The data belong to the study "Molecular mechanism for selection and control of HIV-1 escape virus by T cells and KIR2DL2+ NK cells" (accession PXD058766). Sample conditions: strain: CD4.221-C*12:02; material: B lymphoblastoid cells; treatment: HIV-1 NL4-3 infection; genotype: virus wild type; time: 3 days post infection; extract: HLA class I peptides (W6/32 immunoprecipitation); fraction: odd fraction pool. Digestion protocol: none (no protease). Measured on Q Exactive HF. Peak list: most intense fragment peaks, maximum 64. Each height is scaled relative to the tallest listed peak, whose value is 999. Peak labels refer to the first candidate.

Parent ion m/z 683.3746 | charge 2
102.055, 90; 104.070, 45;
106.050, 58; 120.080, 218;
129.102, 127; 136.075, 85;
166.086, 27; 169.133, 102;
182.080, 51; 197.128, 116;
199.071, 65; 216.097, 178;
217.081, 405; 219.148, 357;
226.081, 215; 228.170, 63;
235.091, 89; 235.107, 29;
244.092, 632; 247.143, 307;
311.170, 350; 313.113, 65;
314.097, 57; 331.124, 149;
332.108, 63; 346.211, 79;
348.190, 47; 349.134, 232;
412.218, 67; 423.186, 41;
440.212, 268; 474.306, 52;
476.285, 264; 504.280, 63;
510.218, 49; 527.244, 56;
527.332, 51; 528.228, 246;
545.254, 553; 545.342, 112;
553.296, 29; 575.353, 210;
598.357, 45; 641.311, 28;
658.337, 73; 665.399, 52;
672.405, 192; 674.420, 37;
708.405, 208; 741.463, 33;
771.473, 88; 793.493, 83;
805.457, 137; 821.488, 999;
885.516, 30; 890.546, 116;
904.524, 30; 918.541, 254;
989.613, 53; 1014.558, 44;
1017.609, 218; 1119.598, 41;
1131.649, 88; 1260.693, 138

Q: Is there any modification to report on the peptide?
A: Nope.

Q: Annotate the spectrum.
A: 106.050: y1 +S | 235.091: y2 +E | 349.134: y3 +N | 545.254: y5 +PV | 658.337: y6 +L | 1119.598: y10 | 247.143: b2 +FV | 346.211: b3 +V | 474.306: b4 +K | 545.342: b5 +A | 708.405: b6 +Y | 821.488: b7 +L | 918.541: b8 +P | 1017.609: b9 +V | 1131.649: b10 +N | 1260.693: b11 +E | 217.081: y2-H2O | 331.124: y3-H2O | 332.108: y3-NH3 | 527.244: y5-H2O | 528.228: y5-NH3 | 641.311: y6-NH3 | 527.332: b5-H2O | 219.148: a2 | 793.493: a7 | 890.546: a8 | 989.613: a9 | 169.133: internal PV-CO | 197.128: internal PV | 216.097: internal NE-CO | 226.081: internal NE-H2O | 228.170: internal VK | 235.107: internal AY | 244.092: internal NE | 311.170: internal PVN | 348.190: internal AYL | 440.212: internal PVNE | 476.285: internal KAYL | 102.055: Imm-E | 120.080: Imm-F | 136.075: Imm-Y

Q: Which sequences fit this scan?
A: FVVKAYLPVNES
Confidence: near certain, 99%

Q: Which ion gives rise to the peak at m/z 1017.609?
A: Peak at m/z 1017.609, assigned b9: the first 9 residues (FVVKAYLPV), charge 1+.

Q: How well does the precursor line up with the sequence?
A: The mass error is +0.5 ppm, as the calculated m/z is 683.3743.

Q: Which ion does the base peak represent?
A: The identity of the m/z 821.488 peak is b7: the first 7 residues (FVVKAYL), charge 1+.